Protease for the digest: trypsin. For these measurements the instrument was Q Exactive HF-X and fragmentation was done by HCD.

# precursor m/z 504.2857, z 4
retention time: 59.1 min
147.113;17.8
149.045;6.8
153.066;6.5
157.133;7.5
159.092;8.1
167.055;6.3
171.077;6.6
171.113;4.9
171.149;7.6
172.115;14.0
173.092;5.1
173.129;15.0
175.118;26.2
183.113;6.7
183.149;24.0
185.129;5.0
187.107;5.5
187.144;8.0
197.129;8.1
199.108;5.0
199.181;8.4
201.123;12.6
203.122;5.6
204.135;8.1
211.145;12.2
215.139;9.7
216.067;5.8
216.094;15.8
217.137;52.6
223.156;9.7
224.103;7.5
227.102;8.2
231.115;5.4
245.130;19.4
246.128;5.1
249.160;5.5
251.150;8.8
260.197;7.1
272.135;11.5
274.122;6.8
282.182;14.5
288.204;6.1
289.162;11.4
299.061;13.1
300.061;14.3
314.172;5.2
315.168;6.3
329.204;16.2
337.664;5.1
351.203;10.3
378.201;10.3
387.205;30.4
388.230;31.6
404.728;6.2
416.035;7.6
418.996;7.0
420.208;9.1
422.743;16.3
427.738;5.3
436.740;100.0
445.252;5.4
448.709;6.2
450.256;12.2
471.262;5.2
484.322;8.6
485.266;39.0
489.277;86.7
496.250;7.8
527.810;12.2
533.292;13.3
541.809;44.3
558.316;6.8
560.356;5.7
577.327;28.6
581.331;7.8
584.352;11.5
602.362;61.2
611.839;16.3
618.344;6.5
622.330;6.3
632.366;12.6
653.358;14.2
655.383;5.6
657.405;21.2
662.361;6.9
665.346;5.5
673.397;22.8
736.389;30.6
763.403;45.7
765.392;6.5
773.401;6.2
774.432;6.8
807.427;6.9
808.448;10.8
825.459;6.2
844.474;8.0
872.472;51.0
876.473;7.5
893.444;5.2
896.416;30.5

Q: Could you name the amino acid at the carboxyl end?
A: It is arginine (R).

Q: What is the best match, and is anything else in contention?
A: {"HIGLHSQVPIASTALTVNR": "99%"}

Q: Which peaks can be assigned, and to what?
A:
int(IA-CO): 157.13
int(IG): 171.11
int(TA): 173.09
int(TV-CO): 173.13
y1: 175.12
int(TV-H2O): 183.11
int(PI-CO): 183.15
int(IA): 185.13
int(LT-CO): 187.14
int(VP): 197.13
int(TV): 201.12
int(PI): 211.15
int(LT): 215.14
a2: 223.16
b2: 251.15
y2-NH3: 272.14
int(PIA): 282.18
y2: 289.16
b6-H2O²⁺: 314.17
int(SQV): 315.17
b7-H2O²⁺: 378.20
b7²⁺: 387.21
y3: 388.23
b8-H2O²⁺: 427.74
b8²⁺: 436.74
y4-H2O: 471.26
b9²⁺: 485.27
y4: 489.28
b10-NH3²⁺: 533.29
b10²⁺: 541.81
b5: 558.32
b11²⁺: 577.33
y5-H2O: 584.35
y5: 602.36
b12-H2O²⁺: 611.84
y6-H2O: 655.38
b13-H2O²⁺: 662.36
y6: 673.40
b7: 773.40
a8: 844.47
b8: 872.47

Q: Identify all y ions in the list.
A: y1, y2, y3, y4, y5 and y6.

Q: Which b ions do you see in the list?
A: b2, b5, b7, b8, b9, b10 and b11.